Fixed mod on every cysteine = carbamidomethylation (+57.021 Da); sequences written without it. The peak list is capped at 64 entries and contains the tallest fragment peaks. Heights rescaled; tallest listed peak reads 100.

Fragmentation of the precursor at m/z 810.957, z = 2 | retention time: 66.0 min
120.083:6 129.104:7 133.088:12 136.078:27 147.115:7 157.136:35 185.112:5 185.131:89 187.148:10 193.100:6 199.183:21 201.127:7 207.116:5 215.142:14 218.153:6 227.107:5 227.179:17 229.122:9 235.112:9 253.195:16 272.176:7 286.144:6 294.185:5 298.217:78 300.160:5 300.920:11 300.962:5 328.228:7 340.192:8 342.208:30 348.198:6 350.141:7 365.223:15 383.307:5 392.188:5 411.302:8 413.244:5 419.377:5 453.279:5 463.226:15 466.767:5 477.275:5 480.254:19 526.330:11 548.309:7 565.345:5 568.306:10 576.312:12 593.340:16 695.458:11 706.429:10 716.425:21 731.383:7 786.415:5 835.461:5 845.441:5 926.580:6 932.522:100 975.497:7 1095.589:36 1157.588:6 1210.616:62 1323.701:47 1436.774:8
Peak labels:
147.12 y_1
218.15 y_2
365.22 y_3
480.25 y_4
593.34 y_5
706.43 y_6
835.46 y_7
932.52 y_8
466.77 y_8++
1095.59 y_9
1210.62 y_10
1323.70 y_11
1436.77 y_12
185.13 b_2
298.22 b_3
411.30 b_4
526.33 b_5
129.10 y_1-H2O
201.13 y_2-NH3
348.20 y_3-NH3
463.23 y_4-NH3
576.31 y_5-NH3
157.14 a_2
383.31 a_4
199.18 internal LI-CO
227.11 internal PE
227.18 internal LI
229.12 internal LD
340.19 internal PEI
342.21 internal ILD
392.19 internal LDY
453.28 internal PEIL
568.31 internal PEILD
120.08 immonium F
136.08 immonium Y
Peptide: ALILDYPEILDFAK
Probability: 0.99
Next best: n/a
Cleavages seen: 12 of 13
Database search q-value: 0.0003

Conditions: Experimental condition: material: bacterial cells; medium: meat simulation medium; time: exponential growth phase. Digestion protease: trypsin. Measured on Q Exactive HF-X (HCD).